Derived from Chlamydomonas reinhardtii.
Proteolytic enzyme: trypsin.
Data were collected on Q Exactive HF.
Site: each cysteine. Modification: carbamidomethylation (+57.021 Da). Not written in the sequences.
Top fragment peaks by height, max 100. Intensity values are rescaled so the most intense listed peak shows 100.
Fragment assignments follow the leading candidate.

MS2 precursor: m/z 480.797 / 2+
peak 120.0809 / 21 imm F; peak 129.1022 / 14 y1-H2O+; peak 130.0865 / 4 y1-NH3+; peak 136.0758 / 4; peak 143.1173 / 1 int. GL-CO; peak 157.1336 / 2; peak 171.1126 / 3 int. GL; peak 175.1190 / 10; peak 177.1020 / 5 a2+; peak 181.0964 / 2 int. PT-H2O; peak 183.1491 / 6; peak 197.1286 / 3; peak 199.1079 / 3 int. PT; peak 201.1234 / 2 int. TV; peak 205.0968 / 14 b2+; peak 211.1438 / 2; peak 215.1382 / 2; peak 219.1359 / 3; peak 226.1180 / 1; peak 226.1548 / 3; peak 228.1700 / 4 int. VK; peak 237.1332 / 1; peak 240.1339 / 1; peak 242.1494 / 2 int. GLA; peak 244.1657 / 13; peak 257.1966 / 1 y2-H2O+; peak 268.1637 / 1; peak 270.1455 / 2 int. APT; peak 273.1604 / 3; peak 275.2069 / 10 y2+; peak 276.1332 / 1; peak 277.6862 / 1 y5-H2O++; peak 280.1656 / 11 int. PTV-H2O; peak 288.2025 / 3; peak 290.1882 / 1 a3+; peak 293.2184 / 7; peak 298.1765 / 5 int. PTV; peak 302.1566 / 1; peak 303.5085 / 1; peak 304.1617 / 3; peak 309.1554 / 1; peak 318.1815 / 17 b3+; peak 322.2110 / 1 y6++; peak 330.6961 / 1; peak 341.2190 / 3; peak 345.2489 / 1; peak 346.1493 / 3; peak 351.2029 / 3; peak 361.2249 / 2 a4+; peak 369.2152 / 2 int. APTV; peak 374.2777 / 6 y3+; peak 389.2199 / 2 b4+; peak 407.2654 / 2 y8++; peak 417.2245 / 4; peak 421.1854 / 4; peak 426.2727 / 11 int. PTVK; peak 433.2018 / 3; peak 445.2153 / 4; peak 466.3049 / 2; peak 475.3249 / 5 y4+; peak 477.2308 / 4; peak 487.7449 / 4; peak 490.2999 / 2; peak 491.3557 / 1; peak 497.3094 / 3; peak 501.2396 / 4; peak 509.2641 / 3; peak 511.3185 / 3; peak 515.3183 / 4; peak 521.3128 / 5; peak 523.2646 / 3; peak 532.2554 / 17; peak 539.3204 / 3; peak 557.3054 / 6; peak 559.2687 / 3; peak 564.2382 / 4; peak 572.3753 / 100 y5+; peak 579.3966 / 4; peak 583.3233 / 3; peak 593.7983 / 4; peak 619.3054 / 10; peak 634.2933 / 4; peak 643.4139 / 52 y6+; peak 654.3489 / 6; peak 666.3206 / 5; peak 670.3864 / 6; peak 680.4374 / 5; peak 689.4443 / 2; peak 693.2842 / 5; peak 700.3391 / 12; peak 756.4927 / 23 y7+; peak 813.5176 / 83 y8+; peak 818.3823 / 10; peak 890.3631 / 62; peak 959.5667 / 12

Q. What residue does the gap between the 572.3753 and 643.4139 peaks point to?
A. They sit 71.0386 apart, and that matches alanine (A) (residue mass 71.0371).

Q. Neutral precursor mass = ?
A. Take the m/z, subtract 1.00728, multiply what remains by 2, and you get 959.579 Da.

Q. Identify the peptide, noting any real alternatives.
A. FGLAPTVKK
Confidence: 0.99